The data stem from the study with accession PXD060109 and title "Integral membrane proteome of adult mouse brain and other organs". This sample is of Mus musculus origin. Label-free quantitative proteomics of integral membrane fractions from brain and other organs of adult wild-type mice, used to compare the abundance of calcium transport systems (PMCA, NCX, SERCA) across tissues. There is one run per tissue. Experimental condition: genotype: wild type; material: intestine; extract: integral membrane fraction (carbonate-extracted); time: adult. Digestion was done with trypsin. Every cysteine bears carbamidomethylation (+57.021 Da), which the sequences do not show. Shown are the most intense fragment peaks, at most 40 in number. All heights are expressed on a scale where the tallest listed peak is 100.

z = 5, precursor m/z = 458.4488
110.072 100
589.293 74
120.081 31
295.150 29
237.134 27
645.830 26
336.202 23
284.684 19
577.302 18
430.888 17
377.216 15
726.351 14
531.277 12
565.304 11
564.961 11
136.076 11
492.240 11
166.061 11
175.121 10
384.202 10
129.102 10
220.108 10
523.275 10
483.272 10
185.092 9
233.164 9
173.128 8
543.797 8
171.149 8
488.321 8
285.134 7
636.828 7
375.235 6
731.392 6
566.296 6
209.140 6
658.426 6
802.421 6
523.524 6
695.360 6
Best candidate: VVHFLTTTVHSLNIHPDTTR (98%)
Modifications: none
Molecular formula: C102H162N30O30
Calculated monoisotopic mass: 2287.2073 Da
Matched intensity: 74%
Backbone bonds with an ion: 12 of 19
From protein: Collagen alpha-4(VI) chain (Col6a4, A2AX52)
Residues: 653-672
Taxon: Mus musculus
Annotation:
110.072 100 (immonium H)
589.293 74 (y5)
120.081 31 (immonium F)
295.150 29 (y5 2+)
237.134 27 (int(VH))
645.830 26 (y11 2+)
336.202 23 (b3)
284.684 19 (?)
577.302 18 (y10 2+)
430.888 17 (y11 3+)
377.216 15 (y3)
726.351 14 (y6)
531.277 12 (y14 3+)
565.304 11 (?)
564.961 11 (y15 3+)
136.076 11 (?)
492.240 11 (y4)
166.061 11 (?)
175.121 10 (y1)
384.202 10 (int(VHF))
129.102 10 (?)
220.108 10 (?)
523.275 10 (?)
483.272 10 (b4)
185.092 9 (?)
233.164 9 (?)
173.128 8 (?)
543.797 8 (?)
171.149 8 (a2)
488.321 8 (?)
285.134 7 (int(HF))
636.828 7 (y11-H2O 2+)
375.235 6 (?)
731.392 6 (?)
566.296 6 (?)
209.140 6 (int(VH-CO))
658.426 6 (?)
802.421 6 (?)
523.524 6 (?)
695.360 6 (y12 2+)